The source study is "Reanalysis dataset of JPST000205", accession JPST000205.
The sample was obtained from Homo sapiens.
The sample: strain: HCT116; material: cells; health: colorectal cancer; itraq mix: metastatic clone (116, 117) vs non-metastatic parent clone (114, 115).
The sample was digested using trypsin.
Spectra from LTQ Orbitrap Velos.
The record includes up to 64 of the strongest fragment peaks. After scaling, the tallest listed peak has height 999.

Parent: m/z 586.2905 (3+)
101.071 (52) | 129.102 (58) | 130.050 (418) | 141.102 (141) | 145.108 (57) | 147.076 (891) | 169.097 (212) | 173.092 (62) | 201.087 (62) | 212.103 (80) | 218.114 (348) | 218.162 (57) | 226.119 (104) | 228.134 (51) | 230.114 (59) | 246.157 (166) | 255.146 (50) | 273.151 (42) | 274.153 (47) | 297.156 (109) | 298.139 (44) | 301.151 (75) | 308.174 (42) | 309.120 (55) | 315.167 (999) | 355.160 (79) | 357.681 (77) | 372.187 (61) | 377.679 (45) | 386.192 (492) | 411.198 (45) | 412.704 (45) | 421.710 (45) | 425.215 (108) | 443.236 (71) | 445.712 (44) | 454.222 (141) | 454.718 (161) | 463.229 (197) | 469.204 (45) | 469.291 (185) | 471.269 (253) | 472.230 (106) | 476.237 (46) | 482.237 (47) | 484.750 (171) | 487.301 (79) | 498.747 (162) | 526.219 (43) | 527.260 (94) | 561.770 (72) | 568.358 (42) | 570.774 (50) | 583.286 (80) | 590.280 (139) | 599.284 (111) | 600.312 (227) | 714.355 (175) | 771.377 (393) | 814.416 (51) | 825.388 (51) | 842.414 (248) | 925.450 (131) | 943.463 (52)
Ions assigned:
147.076	y1 +Q
218.114	y2 +A
315.167	y3 +P
246.157	b1 +(+144.10)-T
471.269	b3 +PQ
600.312	b4 +E
714.355	b5 +N
771.377	b6 +G
842.414	b7 +A
943.463	b8 +T
130.050	y1-NH3
201.087	y2-NH3
297.156	y3-H2O
298.139	y3-NH3
425.215	y4-H2O
583.286	b4-NH3
825.388	b7-NH3
925.450	b8-H2O
218.162	a1
814.416	a7
141.102	int(PA-CO)
169.097	int(PA)
173.092	int(AT)
212.103	int(GAT-H2O)
226.119	int(PQ)
228.134	int(VQ)
230.114	int(GAT)
301.151	int(GATA)
355.160	int(PQE)
372.187	int(SGVQ)
469.204	int(PQEN)
101.071	imm. Q
Putative peptide: (+144.10)-TPQENGATAGSGVQPAQ
Assignment confidence: high
Lower-ranked matches: none
Mods: an iTRAQ 4-plex tag on the N-terminus | Theoretical neutral mass: 1755.8509 Da | Error: -0.7 ppm | Bonds covered: 10 of 16 | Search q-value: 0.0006 | From protein: 1-acyl-sn-glycerol-3-phosphate acyltransferase beta (AGPAT2, O15120)